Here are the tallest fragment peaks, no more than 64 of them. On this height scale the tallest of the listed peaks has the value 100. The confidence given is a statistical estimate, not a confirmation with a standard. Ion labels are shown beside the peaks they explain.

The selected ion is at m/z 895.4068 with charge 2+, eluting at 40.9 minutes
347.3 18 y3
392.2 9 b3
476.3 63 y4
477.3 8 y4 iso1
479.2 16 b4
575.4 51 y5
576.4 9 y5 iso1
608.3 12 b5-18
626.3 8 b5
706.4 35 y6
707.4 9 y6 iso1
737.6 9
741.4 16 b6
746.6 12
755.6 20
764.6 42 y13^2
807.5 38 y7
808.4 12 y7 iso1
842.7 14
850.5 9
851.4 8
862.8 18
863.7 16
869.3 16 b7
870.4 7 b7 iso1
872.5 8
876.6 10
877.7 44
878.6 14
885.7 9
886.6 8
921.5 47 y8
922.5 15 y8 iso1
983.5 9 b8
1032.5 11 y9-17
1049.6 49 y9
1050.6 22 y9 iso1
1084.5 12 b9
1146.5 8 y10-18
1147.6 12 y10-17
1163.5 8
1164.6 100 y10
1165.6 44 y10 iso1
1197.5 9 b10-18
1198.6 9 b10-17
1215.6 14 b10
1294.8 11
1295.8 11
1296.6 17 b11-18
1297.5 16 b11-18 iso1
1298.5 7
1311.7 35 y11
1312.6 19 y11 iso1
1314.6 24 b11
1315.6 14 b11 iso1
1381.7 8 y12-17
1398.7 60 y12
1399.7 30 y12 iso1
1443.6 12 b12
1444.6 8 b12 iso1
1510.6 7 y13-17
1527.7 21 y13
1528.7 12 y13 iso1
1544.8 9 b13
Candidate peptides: {"YVESFDQNTMVETAR": 0.99}
Modifications: none
Molecular formula: C76H116N20O28S
Precursor error: +0.1 ppm
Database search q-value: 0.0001
Organism: Chlamydomonas reinhardtii

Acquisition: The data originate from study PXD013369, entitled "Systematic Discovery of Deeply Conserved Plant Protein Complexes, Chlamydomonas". Material from Chlamydomonas reinhardtii was analysed. Recorded for this sample: run type: fraction series; material: whole cells; fraction: 50. Digestion protease: trypsin. How were the ions fragmented? By CID. MS2 resolution: low (0.5 m/z tolerance).